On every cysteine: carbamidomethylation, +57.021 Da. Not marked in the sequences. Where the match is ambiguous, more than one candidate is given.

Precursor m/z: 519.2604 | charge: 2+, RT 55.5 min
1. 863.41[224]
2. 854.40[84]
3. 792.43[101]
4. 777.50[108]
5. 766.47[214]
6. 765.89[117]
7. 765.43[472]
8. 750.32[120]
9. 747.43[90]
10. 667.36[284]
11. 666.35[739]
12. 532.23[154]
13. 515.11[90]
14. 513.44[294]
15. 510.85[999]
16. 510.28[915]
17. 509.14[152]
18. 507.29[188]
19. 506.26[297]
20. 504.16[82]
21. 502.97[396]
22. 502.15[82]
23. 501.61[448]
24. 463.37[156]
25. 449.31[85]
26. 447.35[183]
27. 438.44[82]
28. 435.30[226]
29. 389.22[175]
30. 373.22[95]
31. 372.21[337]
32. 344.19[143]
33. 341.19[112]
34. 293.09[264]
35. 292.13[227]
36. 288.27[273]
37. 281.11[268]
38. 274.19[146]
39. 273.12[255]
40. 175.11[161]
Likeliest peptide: SGQVCAFIR (0.99)
Modifications: only the fixed ones
Chemical formula: C44H72N14O13S
Calculated mass: 1036.5124 Da
Mass error: -5.9 ppm
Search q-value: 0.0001
From protein: Uncharacterized protein (AB1Y20_013799, A0AB34IDZ1)
Location: 68-76
Observed mass: 1036.506 Da
Stretches of unproven order: S1-G2
Annotated peaks:
1. 863.41[224] (b8)
2. 854.40[84] (unknown)
3. 792.43[101] (unknown)
4. 777.50[108] (unknown)
5. 766.47[214] (unknown)
6. 765.89[117] (unknown)
7. 765.43[472] (y6)
8. 750.32[120] (b7)
9. 747.43[90] (unknown)
10. 667.36[284] (y5 13C)
11. 666.35[739] (y5)
12. 532.23[154] (b5)
13. 515.11[90] (b5-NH3)
14. 513.44[294] (unknown)
15. 510.85[999] (unknown)
16. 510.28[915] (precursor-H2O 2+)
17. 509.14[152] (unknown)
18. 507.29[188] (unknown)
19. 506.26[297] (y4)
20. 504.16[82] (unknown)
21. 502.97[396] (unknown)
22. 502.15[82] (unknown)
23. 501.61[448] (unknown)
24. 463.37[156] (unknown)
25. 449.31[85] (unknown)
26. 447.35[183] (y7 2+)
27. 438.44[82] (unknown)
28. 435.30[226] (y3)
29. 389.22[175] (unknown)
30. 373.22[95] (b4 13C)
31. 372.21[337] (b4)
32. 344.19[143] (a4)
33. 341.19[112] (unknown)
34. 293.09[264] (unknown)
35. 292.13[227] (unknown)
36. 288.27[273] (y2)
37. 281.11[268] (unknown)
38. 274.19[146] (unknown)
39. 273.12[255] (b3)
40. 175.11[161] (y1)

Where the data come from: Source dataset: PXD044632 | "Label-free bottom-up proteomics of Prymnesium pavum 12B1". Source organism: Prymnesium parvum. Bottom-up label-free proteomics of the haptophyte alga Prymnesium parvum strain 12B1, aimed at finding tryptic peptides that confirm expression of the putative giant PKZILLA polyketide synthase proteins. One cell pellet was digested and injected three times as technical replicates. Sample conditions: strain: 12B1; material: lyophilized cell pellet; extract: tryptic peptides (urea/SDS lysate). Proteolysis was carried out with trypsin. Acquired on Orbitrap Fusion with CID. Fragment m/z values are accurate only to about 0.5.